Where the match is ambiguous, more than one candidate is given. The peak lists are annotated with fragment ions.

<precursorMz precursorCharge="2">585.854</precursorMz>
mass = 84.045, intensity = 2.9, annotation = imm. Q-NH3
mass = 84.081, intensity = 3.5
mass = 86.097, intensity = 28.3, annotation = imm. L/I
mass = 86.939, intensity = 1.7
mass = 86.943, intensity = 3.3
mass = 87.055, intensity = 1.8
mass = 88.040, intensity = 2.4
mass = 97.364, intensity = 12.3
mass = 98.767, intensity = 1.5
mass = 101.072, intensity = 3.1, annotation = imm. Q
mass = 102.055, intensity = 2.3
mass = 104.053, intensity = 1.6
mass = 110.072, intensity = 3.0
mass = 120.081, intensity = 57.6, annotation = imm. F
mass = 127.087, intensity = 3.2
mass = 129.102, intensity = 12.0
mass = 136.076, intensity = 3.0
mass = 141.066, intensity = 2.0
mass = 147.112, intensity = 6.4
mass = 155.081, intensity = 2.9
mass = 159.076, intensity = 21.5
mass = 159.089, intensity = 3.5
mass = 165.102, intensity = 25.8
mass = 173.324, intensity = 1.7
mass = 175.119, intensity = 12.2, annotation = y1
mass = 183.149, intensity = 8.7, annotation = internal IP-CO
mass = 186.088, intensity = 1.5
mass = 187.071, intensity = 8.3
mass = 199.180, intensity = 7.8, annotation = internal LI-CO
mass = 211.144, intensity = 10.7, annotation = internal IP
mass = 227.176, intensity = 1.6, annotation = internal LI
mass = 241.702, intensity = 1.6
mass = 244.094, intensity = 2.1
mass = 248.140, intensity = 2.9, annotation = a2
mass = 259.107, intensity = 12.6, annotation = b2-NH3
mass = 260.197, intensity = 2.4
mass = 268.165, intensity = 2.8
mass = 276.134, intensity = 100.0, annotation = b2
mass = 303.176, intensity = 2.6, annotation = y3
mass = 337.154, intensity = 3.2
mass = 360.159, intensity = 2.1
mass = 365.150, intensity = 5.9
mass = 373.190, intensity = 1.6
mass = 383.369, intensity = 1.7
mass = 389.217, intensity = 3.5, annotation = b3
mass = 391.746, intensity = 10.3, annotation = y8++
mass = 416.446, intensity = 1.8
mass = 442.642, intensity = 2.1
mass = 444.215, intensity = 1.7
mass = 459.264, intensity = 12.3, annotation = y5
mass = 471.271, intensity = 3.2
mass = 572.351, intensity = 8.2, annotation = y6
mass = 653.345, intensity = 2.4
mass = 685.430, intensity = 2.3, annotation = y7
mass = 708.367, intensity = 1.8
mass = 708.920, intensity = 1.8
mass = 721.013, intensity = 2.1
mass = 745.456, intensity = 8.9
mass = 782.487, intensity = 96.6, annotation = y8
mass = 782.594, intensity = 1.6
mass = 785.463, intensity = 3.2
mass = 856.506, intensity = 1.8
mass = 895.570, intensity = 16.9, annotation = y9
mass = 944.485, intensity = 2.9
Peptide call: FQIPLIGVAGR - very strong, 99%
Mods: none
Molecular formula: C55H91N15O13
Monoisotopic mass: 1169.6921 Da
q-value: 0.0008
Species: Paracoccus denitrificans

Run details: Biological source: Paracoccus denitrificans SD1. Cleaved with trypsin. Acquisition details: instrument Orbitrap Exploris 480, fragmentation HCD.